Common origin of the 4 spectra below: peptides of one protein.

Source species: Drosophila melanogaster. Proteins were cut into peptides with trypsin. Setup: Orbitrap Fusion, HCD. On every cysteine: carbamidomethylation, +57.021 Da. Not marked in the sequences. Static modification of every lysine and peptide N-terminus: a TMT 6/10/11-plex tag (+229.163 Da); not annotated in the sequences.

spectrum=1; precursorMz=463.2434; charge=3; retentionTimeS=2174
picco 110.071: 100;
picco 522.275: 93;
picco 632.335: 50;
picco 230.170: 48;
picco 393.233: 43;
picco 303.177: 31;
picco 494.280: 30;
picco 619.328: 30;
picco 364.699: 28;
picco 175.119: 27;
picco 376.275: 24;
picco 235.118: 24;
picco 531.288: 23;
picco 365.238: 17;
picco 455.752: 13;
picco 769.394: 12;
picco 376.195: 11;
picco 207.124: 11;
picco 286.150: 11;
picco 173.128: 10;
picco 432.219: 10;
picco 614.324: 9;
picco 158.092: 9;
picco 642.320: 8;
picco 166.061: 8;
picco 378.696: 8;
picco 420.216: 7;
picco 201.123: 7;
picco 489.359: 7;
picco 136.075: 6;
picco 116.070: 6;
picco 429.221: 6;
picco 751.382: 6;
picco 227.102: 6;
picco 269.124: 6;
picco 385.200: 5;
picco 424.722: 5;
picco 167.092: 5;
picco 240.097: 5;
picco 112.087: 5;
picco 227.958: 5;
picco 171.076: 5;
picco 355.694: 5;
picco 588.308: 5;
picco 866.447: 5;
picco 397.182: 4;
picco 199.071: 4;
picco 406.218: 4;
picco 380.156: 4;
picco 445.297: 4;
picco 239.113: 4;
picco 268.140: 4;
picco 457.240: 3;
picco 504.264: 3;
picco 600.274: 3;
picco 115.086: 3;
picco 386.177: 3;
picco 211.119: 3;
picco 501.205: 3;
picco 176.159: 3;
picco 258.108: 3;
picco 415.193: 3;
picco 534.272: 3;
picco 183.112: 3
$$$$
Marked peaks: {"175.119": "y1", "303.177": "y2", "432.219": "y3", "531.288": "y4", "632.335": "y5", "769.394": "y6", "385.200": "y6 2+", "866.447": "y7", "393.233": "b1", "522.275": "b2", "619.328": "b3", "378.696": "b4 2+", "429.221": "b5 2+", "158.092": "y1-NH3", "286.150": "y2-NH3", "415.193": "y3-NH3", "614.324": "y5-H2O", "751.382": "y6-H2O", "376.195": "y6-H2O 2+", "424.722": "y7-H2O 2+", "504.264": "b2-H2O", "420.216": "b5-H2O 2+", "534.272": "b7-H2O 2+", "365.238": "a1", "494.280": "a2", "457.240": "precursor-H2O 3+", "173.128": "int. TV-CO", "183.112": "int. TV-H2O", "201.123": "int. TV", "207.124": "int. PH-CO", "211.119": "int. HT-CO", "227.102": "int. EP", "235.118": "int. PH", "239.113": "int. HT", "240.097": "int. EQ-H2O", "258.108": "int. EQ", "110.071": "imm(H)", "112.087": "imm(R-NH3)", "136.075": "imm(Y)", "230.170": "whole tag"}
Call: YEPHTVEQR (confident)

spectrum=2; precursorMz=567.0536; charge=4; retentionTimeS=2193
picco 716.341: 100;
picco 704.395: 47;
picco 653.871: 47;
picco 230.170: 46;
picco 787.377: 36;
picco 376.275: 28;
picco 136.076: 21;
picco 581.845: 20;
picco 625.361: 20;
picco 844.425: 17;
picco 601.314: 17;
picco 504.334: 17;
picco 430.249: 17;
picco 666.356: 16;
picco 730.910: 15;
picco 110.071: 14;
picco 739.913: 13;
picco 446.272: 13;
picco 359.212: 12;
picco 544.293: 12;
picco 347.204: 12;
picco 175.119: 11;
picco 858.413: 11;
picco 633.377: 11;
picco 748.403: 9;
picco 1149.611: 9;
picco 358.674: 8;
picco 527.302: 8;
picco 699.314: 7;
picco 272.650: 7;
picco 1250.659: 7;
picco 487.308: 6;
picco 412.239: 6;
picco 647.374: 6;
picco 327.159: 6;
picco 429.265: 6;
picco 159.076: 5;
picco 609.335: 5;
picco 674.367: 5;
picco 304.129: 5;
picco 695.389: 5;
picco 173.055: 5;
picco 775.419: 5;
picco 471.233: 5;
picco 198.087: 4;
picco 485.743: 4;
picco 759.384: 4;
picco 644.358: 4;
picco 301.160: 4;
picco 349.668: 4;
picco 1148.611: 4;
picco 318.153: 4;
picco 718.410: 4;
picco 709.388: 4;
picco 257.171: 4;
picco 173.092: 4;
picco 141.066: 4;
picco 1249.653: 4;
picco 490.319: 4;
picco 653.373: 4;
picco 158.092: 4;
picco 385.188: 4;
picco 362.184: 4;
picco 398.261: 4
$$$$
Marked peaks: {"376.275": "y1", "504.334": "y2", "633.377": "y3", "748.403": "y4", "581.845": "y6 2+", "625.361": "y7 2+", "653.871": "y8 2+", "704.395": "y9 2+", "739.913": "y10 2+", "359.212": "b1", "430.249": "b2", "544.293": "b3", "601.314": "b4", "716.341": "b5", "787.377": "b6", "858.413": "b7", "487.308": "y2-NH3", "695.389": "y9-H2O 2+", "730.910": "y10-H2O 2+", "412.239": "b2-H2O", "699.314": "b5-NH3", "759.384": "a6", "141.066": "int. TG-H2O", "159.076": "int. TG", "173.055": "int. GD", "173.092": "int. AT", "230.170": "whole tag"}
Call: EANGDAATGSGKDEQK (confident)

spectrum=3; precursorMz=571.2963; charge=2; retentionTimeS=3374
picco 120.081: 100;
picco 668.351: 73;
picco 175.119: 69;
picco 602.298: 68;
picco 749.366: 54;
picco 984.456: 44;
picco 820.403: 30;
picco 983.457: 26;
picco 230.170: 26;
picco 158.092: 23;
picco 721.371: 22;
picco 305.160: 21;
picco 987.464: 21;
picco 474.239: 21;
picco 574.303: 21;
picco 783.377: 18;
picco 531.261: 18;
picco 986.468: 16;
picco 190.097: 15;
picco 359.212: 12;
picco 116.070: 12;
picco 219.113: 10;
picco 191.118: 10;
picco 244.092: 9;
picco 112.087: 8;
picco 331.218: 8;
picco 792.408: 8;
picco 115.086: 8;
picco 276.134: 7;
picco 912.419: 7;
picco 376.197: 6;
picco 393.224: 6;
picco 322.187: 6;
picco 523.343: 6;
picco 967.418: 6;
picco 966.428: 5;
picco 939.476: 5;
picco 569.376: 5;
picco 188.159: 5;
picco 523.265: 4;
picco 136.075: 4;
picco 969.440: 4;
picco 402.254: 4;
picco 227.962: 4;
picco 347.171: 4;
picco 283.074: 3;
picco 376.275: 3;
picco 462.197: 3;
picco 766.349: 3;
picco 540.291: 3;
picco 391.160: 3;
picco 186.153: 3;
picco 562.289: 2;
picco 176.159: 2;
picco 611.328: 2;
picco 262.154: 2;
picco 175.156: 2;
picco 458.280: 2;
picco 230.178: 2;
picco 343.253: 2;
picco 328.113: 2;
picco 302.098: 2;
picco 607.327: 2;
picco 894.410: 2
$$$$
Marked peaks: {"175.119": "y1", "322.187": "y2", "393.224": "y3", "540.291": "y4", "611.328": "y5", "668.351": "y6", "783.377": "y7", "359.212": "b1", "474.239": "b2", "531.261": "b3", "602.298": "b4", "749.366": "b5", "820.403": "b6", "158.092": "y1-NH3", "305.160": "y2-NH3", "376.197": "y3-NH3", "523.265": "y4-NH3", "766.349": "y7-NH3", "331.218": "a1", "574.303": "a4", "721.371": "a5", "792.408": "a6", "562.289": "precursor-H2O 2+", "191.118": "int. AF-CO", "219.113": "int. AF", "244.092": "int. DGA", "276.134": "int. GAF", "347.171": "int. GAFA", "391.160": "int. DGAF", "112.087": "imm(R-NH3)", "120.081": "imm(F)", "230.170": "whole tag"}
Call: EDGAFAFR (confident)

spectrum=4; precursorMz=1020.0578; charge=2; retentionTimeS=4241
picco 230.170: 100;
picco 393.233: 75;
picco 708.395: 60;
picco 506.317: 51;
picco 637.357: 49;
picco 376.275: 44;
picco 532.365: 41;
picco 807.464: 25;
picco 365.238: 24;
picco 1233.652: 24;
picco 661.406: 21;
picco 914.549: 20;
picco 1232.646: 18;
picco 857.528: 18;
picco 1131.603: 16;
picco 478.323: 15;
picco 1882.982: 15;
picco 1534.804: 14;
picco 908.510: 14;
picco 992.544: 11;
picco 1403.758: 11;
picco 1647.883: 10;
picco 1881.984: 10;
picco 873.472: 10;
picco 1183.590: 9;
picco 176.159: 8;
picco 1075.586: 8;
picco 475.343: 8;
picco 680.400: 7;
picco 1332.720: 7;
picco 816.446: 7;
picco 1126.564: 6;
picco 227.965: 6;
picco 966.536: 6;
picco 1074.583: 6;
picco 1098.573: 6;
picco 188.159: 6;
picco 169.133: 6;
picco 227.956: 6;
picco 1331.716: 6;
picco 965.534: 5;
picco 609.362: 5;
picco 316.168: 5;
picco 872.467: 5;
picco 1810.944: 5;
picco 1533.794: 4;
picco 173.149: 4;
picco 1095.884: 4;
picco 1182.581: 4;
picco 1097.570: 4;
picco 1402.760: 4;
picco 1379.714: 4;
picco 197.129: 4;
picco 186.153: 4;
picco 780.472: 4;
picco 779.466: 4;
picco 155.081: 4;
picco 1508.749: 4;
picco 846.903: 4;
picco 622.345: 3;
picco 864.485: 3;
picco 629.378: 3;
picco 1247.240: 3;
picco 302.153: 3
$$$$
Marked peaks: {"376.275": "y1", "475.343": "y2", "532.365": "y3", "661.406": "y4", "857.528": "y6", "914.549": "y7", "1074.583": "y8", "1131.603": "y9", "1232.646": "y10", "1331.716": "y11", "1402.760": "y12", "1533.794": "y13", "393.233": "b1", "506.317": "b2", "637.357": "b3", "708.395": "b4", "807.464": "b5", "908.510": "b6", "965.534": "b7", "1182.581": "b9", "365.238": "a1", "478.323": "a2", "609.362": "a3", "680.400": "a4", "779.466": "a5", "155.081": "int. GP", "169.133": "int. PV-CO", "197.129": "int. PV", "302.153": "int. MAV", "316.168": "int. IMA", "230.170": "whole tag", "966.536": "b7 iso1", "1233.652": "y10 iso1", "1332.720": "y11 iso1"}
Call: YIMAVTGCGPVEGVK (confident)

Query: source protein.
Neurotactin (Nrt, P23654).

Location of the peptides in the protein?
EANGDAATGSGKDEQK (153-168), YIMAVTGCGPVEGVK (360-374), EDGAFAFR (375-382), YEPHTVEQR (778-786).

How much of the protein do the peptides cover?
6% coverage, from 48 of 846 residues.